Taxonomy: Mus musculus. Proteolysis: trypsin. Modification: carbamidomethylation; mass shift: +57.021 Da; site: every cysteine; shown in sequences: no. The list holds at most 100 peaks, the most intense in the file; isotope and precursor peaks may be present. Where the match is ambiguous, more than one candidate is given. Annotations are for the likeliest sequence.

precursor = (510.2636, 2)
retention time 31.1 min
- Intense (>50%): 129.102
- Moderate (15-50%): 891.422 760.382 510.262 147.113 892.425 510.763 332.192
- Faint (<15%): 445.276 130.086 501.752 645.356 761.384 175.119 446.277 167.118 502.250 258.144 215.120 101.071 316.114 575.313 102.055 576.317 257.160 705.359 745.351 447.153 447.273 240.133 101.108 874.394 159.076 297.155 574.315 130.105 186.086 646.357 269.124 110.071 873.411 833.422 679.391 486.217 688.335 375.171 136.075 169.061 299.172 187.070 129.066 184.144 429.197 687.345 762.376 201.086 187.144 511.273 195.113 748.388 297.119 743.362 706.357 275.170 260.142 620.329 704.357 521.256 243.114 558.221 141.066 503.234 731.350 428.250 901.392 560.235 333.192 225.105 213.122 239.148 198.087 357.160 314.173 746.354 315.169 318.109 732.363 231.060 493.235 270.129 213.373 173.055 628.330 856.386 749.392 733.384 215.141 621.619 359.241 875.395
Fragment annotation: y1 +K at 147.113, y2 +Q at 275.170, y3 +G at 332.192, y4 +L at 445.276, y5 +E at 574.315, y6 +A at 645.356, y7 +D at 760.382, y8 +M at 891.422, b2 +KM at 260.142, b3 +D at 375.171, b6 +AEL at 688.335, b7 +G at 745.351, b8 +Q at 873.411, y1-H2O at 129.102, y1-NH3 at 130.086, y2-H2O at 257.160, y2-NH3 at 258.144, y3-NH3 at 315.169, y4-NH3 at 428.250, y6-NH3 at 628.330, y6-H2O++ at 314.173, y7-NH3 at 743.362, y8-NH3 at 874.394, b2-NH3 at 243.114, b3-H2O at 357.160, b5-NH3 at 558.221, b8-NH3 at 856.386, a1 at 101.108, prec-NH3++ at 501.752, prec++ at 510.262, internal-DA-CO at 159.076, internal-GQ at 186.086, internal-DA at 187.070, internal-AE at 201.086, internal-LGQ at 299.172, internal-DAE at 316.114, internal-MDA at 318.109, internal-DAEL at 429.197, internal-MDAE at 447.153, immonium Q at 101.071, immonium E at 102.055, y1-H2O iso1 at 130.105, y3 iso1 at 333.192, prec-NH3++ iso1 at 502.250, prec++ iso1 at 510.763, y6 iso1 at 646.357, b7 iso1 at 746.354, y7 iso1 at 761.384, y8-NH3 iso1 at 875.395, y8 iso1 at 892.425
Top candidate: KMDAELGQK
Confidence: confident, 99%
Theoretical neutral mass: 1018.5117 Da
Mass error: +0.9 ppm
Share of listed intensity explained: 73%
Bond coverage: 8 of 8
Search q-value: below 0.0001
Measured neutral mass: 1018.513 Da